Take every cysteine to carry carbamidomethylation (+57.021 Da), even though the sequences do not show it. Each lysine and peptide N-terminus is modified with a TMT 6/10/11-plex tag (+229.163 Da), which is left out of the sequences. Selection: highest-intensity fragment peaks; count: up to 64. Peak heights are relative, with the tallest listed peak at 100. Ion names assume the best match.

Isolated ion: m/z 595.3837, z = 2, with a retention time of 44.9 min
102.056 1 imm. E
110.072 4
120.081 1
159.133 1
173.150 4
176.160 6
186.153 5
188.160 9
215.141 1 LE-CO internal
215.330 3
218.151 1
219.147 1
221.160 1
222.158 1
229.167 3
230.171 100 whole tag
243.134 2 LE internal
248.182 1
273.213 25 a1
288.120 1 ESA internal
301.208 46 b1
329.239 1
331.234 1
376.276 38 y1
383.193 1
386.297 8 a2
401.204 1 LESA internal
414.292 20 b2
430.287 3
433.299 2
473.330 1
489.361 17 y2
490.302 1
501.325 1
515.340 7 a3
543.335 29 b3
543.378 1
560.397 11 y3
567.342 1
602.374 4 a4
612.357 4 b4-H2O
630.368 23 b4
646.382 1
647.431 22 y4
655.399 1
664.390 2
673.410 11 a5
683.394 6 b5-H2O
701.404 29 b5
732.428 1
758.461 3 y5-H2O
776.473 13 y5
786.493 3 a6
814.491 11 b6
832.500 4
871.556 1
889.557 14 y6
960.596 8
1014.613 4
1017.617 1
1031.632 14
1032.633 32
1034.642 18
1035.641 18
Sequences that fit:
#1 ALESALK - high, 99%
PTMs: only the fixed ones | Formula: C48[13C]8H98N10[15N]2O15 | Mass error: +3.8 ppm | Intensity explained: 74% | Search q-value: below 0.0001 | Residues the ladder does not order: none

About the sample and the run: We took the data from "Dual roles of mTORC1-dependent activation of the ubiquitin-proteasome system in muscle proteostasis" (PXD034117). In terms of species, the sample is from Mus musculus. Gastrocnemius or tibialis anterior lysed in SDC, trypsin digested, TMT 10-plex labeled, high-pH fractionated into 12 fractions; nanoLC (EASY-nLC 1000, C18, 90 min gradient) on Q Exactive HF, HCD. Conditions of this sample: material: skeletal muscle. Peptides were produced with trypsin as the protease. Recorded on Q Exactive HF.